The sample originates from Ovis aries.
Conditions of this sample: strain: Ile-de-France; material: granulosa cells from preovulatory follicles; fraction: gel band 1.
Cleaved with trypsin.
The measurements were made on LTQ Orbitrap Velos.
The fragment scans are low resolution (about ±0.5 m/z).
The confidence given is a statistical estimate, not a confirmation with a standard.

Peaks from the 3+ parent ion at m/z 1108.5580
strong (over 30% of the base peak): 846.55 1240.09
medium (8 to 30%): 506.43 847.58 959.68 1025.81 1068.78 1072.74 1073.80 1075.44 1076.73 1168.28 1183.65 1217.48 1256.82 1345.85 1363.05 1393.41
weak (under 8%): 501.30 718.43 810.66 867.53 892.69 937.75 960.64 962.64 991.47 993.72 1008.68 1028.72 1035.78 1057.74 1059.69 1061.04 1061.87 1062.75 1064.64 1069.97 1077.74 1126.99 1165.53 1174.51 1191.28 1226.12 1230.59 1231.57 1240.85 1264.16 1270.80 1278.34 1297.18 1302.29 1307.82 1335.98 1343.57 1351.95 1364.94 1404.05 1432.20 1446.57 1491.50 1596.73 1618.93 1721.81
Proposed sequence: LASAYQAEQLQSYC[Carbamidomethyl]GHLFAILIPQDPSFR
Certainty: fairly confident
Modified residues: carbamidomethylation on C14
Elemental formula: C151H227N39O44S
Precursor error: +2.3 ppm
Share of listed intensity explained: 45%
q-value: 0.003
Neutral mass: 3322.652 Da
Order not fixed by the main ion series: L1-A4, Y5-Q6, A7-Q9, L10-L17, A19-I20, P23-R29
Fragment ions:
846.55  y7
1240.09  b22(2+)
1072.74  y9
959.68  y8
506.43  y4 or b5
847.58  y7 13C
1256.82  y11
1345.85  y23(2+)
1025.81  b18-H2O(2+)
1404.05  y12
960.64  y8 13C
1057.74  b10-H2O
1491.50  y25(2+)
1008.68  y17-H2O(2+)
962.64  b9